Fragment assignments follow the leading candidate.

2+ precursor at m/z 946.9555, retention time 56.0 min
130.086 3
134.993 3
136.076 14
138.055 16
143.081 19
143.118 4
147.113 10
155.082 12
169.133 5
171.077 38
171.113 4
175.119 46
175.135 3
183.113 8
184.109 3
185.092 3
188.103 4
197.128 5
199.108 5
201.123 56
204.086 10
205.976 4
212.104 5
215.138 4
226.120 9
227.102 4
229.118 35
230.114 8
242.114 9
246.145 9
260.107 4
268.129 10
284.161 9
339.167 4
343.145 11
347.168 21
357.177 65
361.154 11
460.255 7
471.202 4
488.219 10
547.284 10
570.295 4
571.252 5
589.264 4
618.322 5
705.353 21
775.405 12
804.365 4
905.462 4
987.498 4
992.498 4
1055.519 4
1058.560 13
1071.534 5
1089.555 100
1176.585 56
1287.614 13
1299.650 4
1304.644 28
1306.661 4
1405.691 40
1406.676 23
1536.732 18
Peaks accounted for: 175.119 y1, 185.092 internal SP, 197.128 internal TL-H2O, 201.123 a2, 212.104 internal TQ-H2O, 215.138 internal TL, 229.118 b2, 230.114 internal TQ, 260.107 internal QM, 339.167 b3-H2O, 343.145 internal QMT-H2O, 347.168 y3, 357.177 b3, 361.154 internal QMT, 488.219 b4, 571.252 b5-H2O, 589.264 b5, 905.462 y9, 992.498 y10, 1071.534 y11-H2O, 1089.555 y11, 1176.585 y12, 1287.614 y13-NH3, 1304.644 y13, 1405.691 y14, 1536.732 y15
Peptide call: DIQMTQSPSTLSASVGDR 99%
Explained intensity: 63%
Bonds covered: 10 of 17
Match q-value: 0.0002
Order not shown by the fragments: D1-I2, T10-V15, G16-D17

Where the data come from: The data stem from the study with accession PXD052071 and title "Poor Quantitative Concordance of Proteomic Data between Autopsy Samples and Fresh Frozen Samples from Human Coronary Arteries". The sample analysed here came from Homo sapiens. Sample conditions: material: left anterior descending coronary artery, distal segment. The enzyme used for digestion was trypsin. Run on Q Exactive HF, fragmented with HCD.